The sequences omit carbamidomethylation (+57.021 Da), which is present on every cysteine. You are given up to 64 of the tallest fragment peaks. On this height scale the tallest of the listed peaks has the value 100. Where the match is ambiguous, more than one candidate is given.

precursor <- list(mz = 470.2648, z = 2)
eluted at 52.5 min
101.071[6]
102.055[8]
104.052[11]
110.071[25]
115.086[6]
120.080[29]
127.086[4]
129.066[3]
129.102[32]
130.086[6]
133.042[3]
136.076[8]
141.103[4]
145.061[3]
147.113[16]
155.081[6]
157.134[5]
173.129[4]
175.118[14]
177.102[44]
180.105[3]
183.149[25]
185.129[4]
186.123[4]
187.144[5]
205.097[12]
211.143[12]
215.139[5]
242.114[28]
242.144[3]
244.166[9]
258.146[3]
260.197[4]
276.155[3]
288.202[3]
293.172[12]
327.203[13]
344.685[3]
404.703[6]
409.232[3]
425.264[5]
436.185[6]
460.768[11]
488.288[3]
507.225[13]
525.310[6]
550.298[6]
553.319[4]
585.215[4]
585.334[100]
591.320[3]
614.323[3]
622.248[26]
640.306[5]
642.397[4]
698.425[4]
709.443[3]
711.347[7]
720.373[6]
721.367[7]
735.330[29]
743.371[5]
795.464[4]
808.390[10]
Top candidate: SGPLPIAER
Est. probability: 0.99
Error: -3.7 ppm; Intensity explained: 26%; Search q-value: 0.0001; Observed mass: 938.515 Da
Identified fragments:
102.055  immonium E
145.061  b2
175.118  y1
242.114  b3
293.172  y5^2
488.288  y4
585.334  y5
698.425  y6
795.464  y7
Likely interfering peptide: GFLDACEK [z=2] - y1 147.113, b2 205.097, y2 276.155, y3 436.185, y4 507.225, y5 622.248, y6 735.330

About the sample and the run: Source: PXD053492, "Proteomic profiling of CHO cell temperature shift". The biological material was derived from Cricetulus griseus. Sample details: strain: CHO-K1 (monoclonal antibody producing); material: cells; medium: SFM-II; treatment: temperature shift to 31 °C. Digestion protease: trypsin. Fragmentation by HCD; spectra measured on Orbitrap Eclipse.